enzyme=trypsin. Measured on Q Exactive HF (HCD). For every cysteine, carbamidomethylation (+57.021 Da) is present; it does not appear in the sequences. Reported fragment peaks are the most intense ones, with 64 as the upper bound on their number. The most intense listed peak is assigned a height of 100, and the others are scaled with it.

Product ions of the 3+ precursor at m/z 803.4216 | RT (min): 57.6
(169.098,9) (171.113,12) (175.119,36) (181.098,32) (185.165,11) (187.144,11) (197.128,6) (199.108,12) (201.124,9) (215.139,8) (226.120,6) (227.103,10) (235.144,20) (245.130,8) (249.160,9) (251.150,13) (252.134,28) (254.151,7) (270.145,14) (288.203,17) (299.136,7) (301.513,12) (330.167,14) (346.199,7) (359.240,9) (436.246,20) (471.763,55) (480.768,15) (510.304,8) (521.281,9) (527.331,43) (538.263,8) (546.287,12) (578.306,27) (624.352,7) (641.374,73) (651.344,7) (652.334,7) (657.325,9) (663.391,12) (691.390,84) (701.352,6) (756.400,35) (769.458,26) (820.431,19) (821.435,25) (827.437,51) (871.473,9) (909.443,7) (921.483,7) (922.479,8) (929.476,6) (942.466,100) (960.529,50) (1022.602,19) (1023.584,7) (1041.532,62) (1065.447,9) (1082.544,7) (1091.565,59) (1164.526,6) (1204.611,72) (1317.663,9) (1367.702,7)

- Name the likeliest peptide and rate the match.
  HLAAQGLPTAMLYVDADNPAALR (99%)

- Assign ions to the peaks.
  175.12  y1
288.20  y2
359.24  y3
527.33  y5
641.37  y6
756.40  y7
827.44  y8
942.47  y9
1041.53  y10
251.15  b2
521.28  b5
578.31  b6
691.39  b7
346.20  b7 2+
960.53  b10
480.77  b10 2+
1091.57  b11
546.29  b11 2+
510.30  y5-NH3
624.35  y6-NH3
871.47  b9-H2O
436.25  b9-H2O 2+
471.76  b10-H2O 2+
663.39  a7
169.10  internal-PA
171.11  internal-GL
181.10  internal-PT-H2O
199.11  internal-PT
245.13  internal-ML
252.13  internal-PTA-H2O
270.15  internal-PTA

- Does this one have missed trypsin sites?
  None were missed.

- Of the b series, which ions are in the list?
  b2, b5, b6, b7, b10 and b11.

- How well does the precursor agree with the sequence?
  Theoretical m/z 803.4179; mass error +4.6 ppm.